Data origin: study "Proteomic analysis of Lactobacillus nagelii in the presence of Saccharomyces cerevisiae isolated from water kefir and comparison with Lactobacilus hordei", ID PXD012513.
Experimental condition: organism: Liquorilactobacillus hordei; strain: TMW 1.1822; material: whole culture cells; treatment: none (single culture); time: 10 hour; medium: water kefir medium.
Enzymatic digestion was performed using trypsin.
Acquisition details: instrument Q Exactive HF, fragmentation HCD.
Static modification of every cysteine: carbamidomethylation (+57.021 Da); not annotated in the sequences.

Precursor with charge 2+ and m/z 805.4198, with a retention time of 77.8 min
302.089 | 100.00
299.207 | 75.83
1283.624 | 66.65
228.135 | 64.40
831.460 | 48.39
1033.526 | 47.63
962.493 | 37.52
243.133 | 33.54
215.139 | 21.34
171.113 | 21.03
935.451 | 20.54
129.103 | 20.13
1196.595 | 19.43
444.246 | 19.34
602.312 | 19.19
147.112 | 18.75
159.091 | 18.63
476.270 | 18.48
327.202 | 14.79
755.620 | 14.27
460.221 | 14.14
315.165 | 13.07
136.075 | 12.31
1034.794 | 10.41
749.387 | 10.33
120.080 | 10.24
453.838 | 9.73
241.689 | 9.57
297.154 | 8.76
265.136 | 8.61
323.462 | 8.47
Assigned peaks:
y1: 147.112
y4: 476.270
y8: 831.460
y9: 962.493
y10: 1033.526
y11: 1196.595
y12: 1283.624
b2: 171.113
b3: 228.135
b4: 327.202
y1-H2O: 129.103
a4: 299.207
internal IT: 215.139
internal AGVS: 315.165
immonium Y: 136.075
Top hit: VAGVSYAMGNAITEVK [high, 99%]
PTMs: none | Monoisotopic mass: 1608.8181 Da | Precursor mass error: +4.3 ppm | Backbone bonds with an ion: 9 of 15 | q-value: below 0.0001 | Protein match: HAD family hydrolase (BSQ49_03215, A0A3Q8C8Y8) | Species: Liquorilactobacillus hordei | Precursor neutral mass: 1608.825 Da | Order not shown by the fragments: V1-A2, G9-I12, T13-V15